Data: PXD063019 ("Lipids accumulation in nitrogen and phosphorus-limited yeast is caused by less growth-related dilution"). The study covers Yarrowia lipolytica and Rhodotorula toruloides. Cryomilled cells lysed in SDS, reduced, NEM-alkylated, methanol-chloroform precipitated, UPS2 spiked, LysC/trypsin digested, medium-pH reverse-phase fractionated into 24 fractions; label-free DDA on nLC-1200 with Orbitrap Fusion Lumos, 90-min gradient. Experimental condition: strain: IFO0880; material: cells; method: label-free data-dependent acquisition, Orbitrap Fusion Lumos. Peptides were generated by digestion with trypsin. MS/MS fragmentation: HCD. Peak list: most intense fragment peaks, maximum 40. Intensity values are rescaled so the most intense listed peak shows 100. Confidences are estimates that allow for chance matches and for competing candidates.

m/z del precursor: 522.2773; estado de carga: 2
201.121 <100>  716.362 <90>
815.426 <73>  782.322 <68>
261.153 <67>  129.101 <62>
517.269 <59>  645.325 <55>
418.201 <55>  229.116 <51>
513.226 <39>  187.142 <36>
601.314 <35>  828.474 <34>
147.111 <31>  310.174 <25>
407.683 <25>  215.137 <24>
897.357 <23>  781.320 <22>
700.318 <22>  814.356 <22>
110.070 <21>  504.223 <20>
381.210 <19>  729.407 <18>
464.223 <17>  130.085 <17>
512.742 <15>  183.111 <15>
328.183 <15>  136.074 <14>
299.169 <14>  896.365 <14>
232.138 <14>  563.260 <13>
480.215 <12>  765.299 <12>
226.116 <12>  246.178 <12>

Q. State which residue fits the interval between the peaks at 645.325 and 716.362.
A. For a gap of 71.037, the match is alanine (A), with residue mass 71.037.

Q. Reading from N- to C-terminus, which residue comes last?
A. R = arginine.

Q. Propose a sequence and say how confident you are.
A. EVVAQVGEGR
Estimated confidence: 99%

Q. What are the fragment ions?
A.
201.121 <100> [a2]  716.362 <90> [y7]
815.426 <73> [y8]  782.322 <68> [?]
261.153 <67> [?]  129.101 <62> [?]
517.269 <59> [y5]  645.325 <55> [y6]
418.201 <55> [y4]  229.116 <51> [b2]
513.226 <39> [?]  187.142 <36> [?]
601.314 <35> [?]  828.474 <34> [?]
147.111 <31> [?]  310.174 <25> [b3-H2O]
407.683 <25> [?]  215.137 <24> [?]
897.357 <23> [?]  781.320 <22> [?]
700.318 <22> [?]  814.356 <22> [?]
110.070 <21> [?]  504.223 <20> [?]
381.210 <19> [b4-H2O]  729.407 <18> [?]
464.223 <17> [?]  130.085 <17> [?]
512.742 <15> [?]  183.111 <15> [?]
328.183 <15> [b3]  136.074 <14> [?]
299.169 <14> [internal-VAQ]  896.365 <14> [?]
232.138 <14> [y2]  563.260 <13> [?]
480.215 <12> [?]  765.299 <12> [?]
226.116 <12> [?]  246.178 <12> [?]

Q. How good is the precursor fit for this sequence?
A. By calculation the m/z is 522.2776, which means an error of -0.6 ppm.

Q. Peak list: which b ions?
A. b2 and b3.

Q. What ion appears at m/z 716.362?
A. The signal at m/z 716.362 corresponds to y7, namely the last 7 residues (AQVGEGR), charge 1+.